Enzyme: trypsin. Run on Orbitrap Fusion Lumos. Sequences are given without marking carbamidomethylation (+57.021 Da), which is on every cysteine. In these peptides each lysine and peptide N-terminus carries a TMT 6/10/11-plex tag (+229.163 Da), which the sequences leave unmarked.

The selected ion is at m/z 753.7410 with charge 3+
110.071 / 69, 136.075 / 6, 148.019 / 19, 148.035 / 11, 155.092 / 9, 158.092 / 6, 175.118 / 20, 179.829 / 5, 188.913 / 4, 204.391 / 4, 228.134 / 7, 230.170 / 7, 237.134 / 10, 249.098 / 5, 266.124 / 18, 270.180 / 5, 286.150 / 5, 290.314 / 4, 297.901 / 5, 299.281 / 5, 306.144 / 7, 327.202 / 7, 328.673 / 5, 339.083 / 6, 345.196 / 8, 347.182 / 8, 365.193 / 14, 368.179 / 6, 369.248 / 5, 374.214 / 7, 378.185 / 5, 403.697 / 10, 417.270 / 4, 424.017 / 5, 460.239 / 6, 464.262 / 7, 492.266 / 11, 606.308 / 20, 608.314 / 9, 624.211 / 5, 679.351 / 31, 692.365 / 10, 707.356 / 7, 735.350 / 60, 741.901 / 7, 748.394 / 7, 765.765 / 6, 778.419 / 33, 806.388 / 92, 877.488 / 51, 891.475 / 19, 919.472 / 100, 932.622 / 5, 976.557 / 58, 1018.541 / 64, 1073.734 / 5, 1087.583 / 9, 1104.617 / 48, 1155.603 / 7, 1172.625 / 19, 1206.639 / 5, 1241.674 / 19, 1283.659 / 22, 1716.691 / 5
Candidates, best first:
1) DFNEALVHQVVVAYAAGAR	high, 99%
Formula: C99[13C]4H160N27[15N]O29 | Monoisotopic mass: 2258.2011 Da | Precursor error: +0.1 ppm | Bonds covered: 15 of 18 | Order taken from the database: Y14-A15, A16-A18
Marked peaks: {"imm H": 110.071, "imm Y": 136.075, "y1-NH3+": 158.092, "y1+": 175.118, "int. QV": 228.134, "intact tag": 230.170, "int. VH": 237.134, "int. HQ": 266.124, "int. VVA": 270.180, "y3-NH3+": 286.150, "int. AYA": 306.144, "int. QVV": 327.202, "b1+": 345.196, "int. VHQ": 365.193, "int. VVVA": 369.248, "y4+": 374.214, "int. VHQV": 464.262, "b2+": 492.266, "b3+": 606.308, "y6+": 608.314, "y7+": 679.351, "a4+": 707.356, "b4+": 735.350, "y8+": 778.419, "b5+": 806.388, "y9+": 877.488, "a6+": 891.475, "b6+": 919.472, "y10+": 976.557, "b7+": 1018.541, "y11-NH3+": 1087.583, "y11+": 1104.617, "b8+": 1155.603, "y12+": 1241.674, "b9+": 1283.659}